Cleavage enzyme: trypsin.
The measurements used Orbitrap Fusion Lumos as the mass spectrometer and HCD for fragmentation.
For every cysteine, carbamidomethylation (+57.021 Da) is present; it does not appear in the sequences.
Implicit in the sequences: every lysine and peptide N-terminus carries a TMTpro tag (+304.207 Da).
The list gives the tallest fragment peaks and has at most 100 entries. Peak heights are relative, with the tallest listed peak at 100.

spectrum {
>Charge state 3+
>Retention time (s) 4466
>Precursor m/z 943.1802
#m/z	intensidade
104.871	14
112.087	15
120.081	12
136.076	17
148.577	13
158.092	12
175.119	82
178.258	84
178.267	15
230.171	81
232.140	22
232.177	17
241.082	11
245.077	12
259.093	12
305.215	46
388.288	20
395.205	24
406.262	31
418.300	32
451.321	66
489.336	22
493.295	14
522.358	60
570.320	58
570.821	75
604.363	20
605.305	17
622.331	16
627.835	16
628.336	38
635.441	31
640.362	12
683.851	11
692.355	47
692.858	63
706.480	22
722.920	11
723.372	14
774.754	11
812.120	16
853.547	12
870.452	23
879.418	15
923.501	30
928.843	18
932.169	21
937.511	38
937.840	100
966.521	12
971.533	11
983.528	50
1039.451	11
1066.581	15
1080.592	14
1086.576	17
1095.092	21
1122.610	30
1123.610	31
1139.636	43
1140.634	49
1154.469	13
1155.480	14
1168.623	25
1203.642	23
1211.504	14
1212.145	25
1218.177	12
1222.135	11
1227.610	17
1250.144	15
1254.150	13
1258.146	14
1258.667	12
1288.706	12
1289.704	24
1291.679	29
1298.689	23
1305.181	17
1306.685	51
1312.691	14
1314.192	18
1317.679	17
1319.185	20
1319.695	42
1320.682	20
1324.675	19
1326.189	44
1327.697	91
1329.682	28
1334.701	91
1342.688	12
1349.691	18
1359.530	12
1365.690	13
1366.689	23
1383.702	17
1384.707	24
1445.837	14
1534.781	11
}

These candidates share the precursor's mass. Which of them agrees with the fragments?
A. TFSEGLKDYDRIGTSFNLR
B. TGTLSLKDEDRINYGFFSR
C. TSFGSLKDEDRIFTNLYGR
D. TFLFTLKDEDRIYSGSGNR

Select C (TSFGSLKDEDRIFTNLYGR).

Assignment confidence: 99%
Identified fragments:
immonium R-NH3: 112.087
immonium F: 120.081
immonium Y: 136.076
y1-NH3: 158.092
y1: 175.119
y2: 232.140
cleaved tag: 305.215
y3: 395.205
b1: 406.262
b2: 493.295
y9²⁺: 570.320
y9²⁺ isotope: 570.821
y5-NH3: 605.305
y5: 622.331
y10²⁺: 627.835
b3: 640.362
y11²⁺: 692.355
y11²⁺ isotope: 692.858
b8²⁺: 722.920
y6: 723.372
y7: 870.452
parent-NH3³⁺: 937.511
parent-NH3³⁺ isotope: 937.840
y8: 983.528
b14-NH3²⁺: 1095.092
y9-NH3: 1122.610
y9-NH3 isotope: 1123.610
y9: 1139.636
y9 isotope: 1140.634
b17-H2O²⁺: 1289.704
b17²⁺: 1298.689
y11-H2O: 1365.690
y11-NH3: 1366.689
y11: 1383.702
y11 isotope: 1384.707